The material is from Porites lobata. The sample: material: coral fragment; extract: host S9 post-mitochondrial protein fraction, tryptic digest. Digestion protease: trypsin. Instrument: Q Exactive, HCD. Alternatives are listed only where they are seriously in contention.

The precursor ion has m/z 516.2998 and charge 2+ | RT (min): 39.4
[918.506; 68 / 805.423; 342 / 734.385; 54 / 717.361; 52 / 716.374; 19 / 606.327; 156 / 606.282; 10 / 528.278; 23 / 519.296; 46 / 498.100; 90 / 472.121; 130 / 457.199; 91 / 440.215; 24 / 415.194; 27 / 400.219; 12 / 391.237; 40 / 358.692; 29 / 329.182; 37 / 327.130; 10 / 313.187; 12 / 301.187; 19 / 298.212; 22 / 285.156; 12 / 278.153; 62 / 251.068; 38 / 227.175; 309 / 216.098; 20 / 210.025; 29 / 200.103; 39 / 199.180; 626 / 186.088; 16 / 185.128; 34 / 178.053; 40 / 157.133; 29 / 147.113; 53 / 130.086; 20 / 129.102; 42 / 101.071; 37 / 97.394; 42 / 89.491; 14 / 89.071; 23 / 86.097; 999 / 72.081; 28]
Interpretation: ILAQSGAIMK
P(correct): 99%
Mass error: +0.5 ppm
Share of listed intensity explained: 83%
Source protein: Glutathione S-transferase (PLOB_00001228, A0ABN8Q2C5)
Precursor neutral mass: 1030.585 Da
Ions assigned: 147.11 = y1, 278.15 = y2, 391.24 = y3, 519.30 = y5, 606.33 = y6, 734.39 = y7, 805.42 = y8, 918.51 = y9, 227.18 = b2, 298.21 = b3, 129.10 = y1-H2O, 130.09 = y1-NH3, 716.37 = y7-H2O, 717.36 = y7-NH3, 358.69 = y7-H2O 2+, 199.18 = a2, 157.13 = int. LA-CO, 185.13 = int. LA, 200.10 = int. AQ, 216.10 = int. QS, 313.19 = int. LAQ, 329.18 = int. SGAI, 400.22 = int. LAQS, 86.10 = imm. L/I, 101.07 = imm. Q